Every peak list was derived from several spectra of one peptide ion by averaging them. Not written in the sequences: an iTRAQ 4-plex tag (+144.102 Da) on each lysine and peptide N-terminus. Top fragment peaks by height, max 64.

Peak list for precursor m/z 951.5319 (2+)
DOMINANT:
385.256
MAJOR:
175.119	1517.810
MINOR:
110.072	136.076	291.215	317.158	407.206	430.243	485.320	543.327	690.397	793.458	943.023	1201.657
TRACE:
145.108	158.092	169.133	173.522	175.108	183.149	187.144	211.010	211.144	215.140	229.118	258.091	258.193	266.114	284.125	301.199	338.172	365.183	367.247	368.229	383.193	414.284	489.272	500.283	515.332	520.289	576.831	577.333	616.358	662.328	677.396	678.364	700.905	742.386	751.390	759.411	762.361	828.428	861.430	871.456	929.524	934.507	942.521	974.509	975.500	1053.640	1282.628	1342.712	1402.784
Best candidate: GDLLFLTNRVEDPIR, 0.99
Cleavages seen: 7 of 14
Fragment matches:
175.119	y(1)
385.256	y(3)
500.283	y(4)
793.458	y(13)^2+
317.158	b(2)
430.243	b(3)
543.327	b(4)
690.397	b(5)
1402.784	b(11)
1517.810	b(12)
759.411	b(12)^2+
158.092	y(1)-NH3
367.247	y(3)-H2O
368.229	y(3)-NH3
1342.712	y(11)-NH3
515.332	a(4)
942.521	precursor-H2O^2+
943.023	precursor-NH3^2+
183.149	internal PI-CO
187.144	internal LT-CO
211.144	internal PI
215.140	internal LT
229.118	internal DL
489.272	internal DLLF
145.108	whole tag

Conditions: The sample material stems from Plasmodium falciparum. Ion dissociation was performed by HCD.